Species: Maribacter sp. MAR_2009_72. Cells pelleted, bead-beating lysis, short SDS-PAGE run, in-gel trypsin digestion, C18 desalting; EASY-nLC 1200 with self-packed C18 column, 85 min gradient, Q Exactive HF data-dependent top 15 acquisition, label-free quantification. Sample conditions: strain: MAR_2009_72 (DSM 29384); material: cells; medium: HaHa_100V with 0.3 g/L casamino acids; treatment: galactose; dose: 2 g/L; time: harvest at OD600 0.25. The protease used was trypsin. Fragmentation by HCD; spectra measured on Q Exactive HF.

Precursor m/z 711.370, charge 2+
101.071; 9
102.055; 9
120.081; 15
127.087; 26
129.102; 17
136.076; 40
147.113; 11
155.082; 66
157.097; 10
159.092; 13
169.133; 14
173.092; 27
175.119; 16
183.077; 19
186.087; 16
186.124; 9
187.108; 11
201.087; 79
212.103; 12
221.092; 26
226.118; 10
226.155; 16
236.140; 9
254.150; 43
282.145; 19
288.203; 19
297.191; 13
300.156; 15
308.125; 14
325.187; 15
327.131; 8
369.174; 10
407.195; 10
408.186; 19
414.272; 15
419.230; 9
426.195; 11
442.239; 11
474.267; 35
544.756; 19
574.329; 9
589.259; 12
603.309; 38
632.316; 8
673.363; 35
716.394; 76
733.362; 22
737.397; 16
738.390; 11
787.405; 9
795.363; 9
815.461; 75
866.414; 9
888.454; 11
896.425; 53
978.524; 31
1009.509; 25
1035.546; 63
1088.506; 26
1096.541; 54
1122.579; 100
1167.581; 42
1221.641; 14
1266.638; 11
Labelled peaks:
- a_1, 102.055
- immonium Y, 136.076
- a_2, 173.092
- y_1, 175.119
- b_2-H2O, 183.077
- VS internal, 187.108
- b_2, 201.087
- GY internal, 221.092
- b_3-H2O, 282.145
- y_2, 288.203
- b_3, 300.156
- SGY internal, 308.125
- b_4-H2O, 369.174
- VSGY internal, 407.195
- b_5-H2O, 426.195
- y_4, 474.267
- b_6-H2O, 589.259
- y_5, 603.309
- y_6, 716.394
- y_7, 815.461
- y_8, 978.524
- y_9, 1035.546
- y_10, 1122.579
- y_11, 1221.641
Ranked matches:
  EAVSGYVIEGELR: 99%
Elemental formula: C62H100N16O22 | Theoretical neutral mass: 1420.7198 Da | Share of listed intensity explained: 50% | Precursor neutral mass: 1420.725 Da | Stretches of unproven order: E1-A2, G10-E11